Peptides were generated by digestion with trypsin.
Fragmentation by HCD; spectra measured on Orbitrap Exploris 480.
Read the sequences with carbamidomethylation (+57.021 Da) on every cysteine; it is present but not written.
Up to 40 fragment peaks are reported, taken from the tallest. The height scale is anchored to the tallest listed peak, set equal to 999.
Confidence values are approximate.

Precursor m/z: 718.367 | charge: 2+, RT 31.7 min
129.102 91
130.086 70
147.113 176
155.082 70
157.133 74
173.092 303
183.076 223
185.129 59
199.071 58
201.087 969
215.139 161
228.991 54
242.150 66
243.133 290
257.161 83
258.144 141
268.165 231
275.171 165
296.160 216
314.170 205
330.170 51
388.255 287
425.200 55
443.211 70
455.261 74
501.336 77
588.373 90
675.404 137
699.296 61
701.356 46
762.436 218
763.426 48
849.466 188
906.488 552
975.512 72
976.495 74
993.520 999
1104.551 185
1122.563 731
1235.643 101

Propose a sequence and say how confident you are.
#1 EAIESGSSSSILQK (confidence 99%)

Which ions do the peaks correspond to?
129.102 -> y1-H2O | 130.086 -> y1-NH3 | 147.113 -> y1 | 157.133 -> internal-AI-CO | 173.092 -> a2 | 183.076 -> b2-H2O | 185.129 -> internal-AI | 201.087 -> b2 | 215.139 -> internal-IE-CO | 242.150 -> internal-LQ | 243.133 -> internal-IE | 257.161 -> y2-H2O | 258.144 -> y2-NH3 | 275.171 -> y2 | 296.160 -> b3-H2O | 314.170 -> b3 | 388.255 -> y3 | 425.200 -> b4-H2O | 443.211 -> b4 | 501.336 -> y4 | 588.373 -> y5 | 675.404 -> y6 | 762.436 -> y7 | 849.466 -> y8 | 906.488 -> y9 | 975.512 -> y10-H2O | 976.495 -> y10-NH3 | 993.520 -> y10 | 1104.551 -> y11-H2O | 1122.563 -> y11 | 1235.643 -> y12